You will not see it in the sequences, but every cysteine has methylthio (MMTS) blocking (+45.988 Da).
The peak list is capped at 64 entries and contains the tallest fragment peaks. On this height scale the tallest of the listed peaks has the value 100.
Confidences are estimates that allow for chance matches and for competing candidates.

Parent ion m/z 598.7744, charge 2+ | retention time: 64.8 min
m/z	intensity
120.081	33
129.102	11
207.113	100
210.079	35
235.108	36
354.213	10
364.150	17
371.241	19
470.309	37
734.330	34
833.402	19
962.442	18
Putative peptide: SFEVCDVPVR (confidence 99%)
Modifications: only the fixed ones; Formula: C51H81N13O16S2; Calculated mass: 1195.5366 Da; Precursor error: -1.9 ppm; Explained intensity: 88%; Backbone bonds with an ion: 5 of 9; Organism: Caenorhabditis elegans; Neutral mass: 1195.534 Da; Residues the ladder does not order: S1-F2, C5-D6, P8-R10
Fragment matches: Imm-F (120.08), a2 (207.11), b2 (235.11), y3-NH3 (354.21), b3 (364.15), y3 (371.24), y4 (470.31), y6 (734.33), y7 (833.40), y8 (962.44)

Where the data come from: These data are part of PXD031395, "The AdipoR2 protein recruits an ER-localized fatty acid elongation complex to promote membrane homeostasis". The study's record names Caenorhabditis elegans and Homo sapiens. Sample conditions: material: whole worms; genotype: HA::PAQR-2 (endogenous tag); extract: anti-HA immunoprecipitate; method: Q Exactive HF, HCD. The digest was prepared with trypsin. Peptides were fragmented with HCD.